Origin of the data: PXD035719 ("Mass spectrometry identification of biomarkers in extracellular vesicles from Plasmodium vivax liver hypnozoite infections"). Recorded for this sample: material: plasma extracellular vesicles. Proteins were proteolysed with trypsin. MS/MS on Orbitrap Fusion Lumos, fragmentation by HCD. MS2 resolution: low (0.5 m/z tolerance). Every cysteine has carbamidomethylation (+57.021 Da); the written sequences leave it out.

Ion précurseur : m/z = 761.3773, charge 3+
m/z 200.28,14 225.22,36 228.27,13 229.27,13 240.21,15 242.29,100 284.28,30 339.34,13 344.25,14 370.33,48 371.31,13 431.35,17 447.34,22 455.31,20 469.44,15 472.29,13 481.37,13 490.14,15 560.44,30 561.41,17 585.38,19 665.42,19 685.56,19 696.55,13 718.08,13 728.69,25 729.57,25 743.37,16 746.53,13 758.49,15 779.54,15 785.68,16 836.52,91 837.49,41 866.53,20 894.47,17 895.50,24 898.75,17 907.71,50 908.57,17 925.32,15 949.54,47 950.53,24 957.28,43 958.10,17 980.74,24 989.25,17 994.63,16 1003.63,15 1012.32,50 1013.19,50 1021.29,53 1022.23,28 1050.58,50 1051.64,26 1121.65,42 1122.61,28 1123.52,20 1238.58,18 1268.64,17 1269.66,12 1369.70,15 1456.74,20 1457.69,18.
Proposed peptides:
#1 LQQVEDLSTM[+15.9949]ATLGNSFFHK (0.99)
Mods: oxidation on M10; Chemical formula: C100H156N26O33S; Theoretical neutral mass: 2281.1049 Da; Share of listed intensity explained: 59%; Bonds covered: 15 of 19; Precursor neutral mass: 2281.110 Da; Order not fixed by the main ion series: L1-Q2, E5-D6, S16-F17, H19-K20
Identified fragments: y2+ at 284.28, y3+ at 431.35, y5+ at 665.42, y6+ at 779.54, y7+ at 836.52, y8+ at 949.54, y9+ at 1050.58, y10+ at 1121.65, y11+ at 1268.64, y12+ at 1369.70, y12++ at 685.56, y13+ at 1456.74, y14++ at 785.68, y16++ at 907.71, y17++ at 957.28, y18++ at 1021.29, b2+ at 242.29, b3+ at 370.33, b4+ at 469.44, y4-H2O+ at 560.44, b2-NH3+ at 225.22, b8-H2O+ at 895.50, b3+ M+1 at 371.31, y7+ M+1 at 837.49, y8+ M+1 at 950.53, y9+ M+1 at 1051.64, y10+ M+1 at 1122.61, y11+ M+1 at 1269.66, y13+ M+1 at 1457.69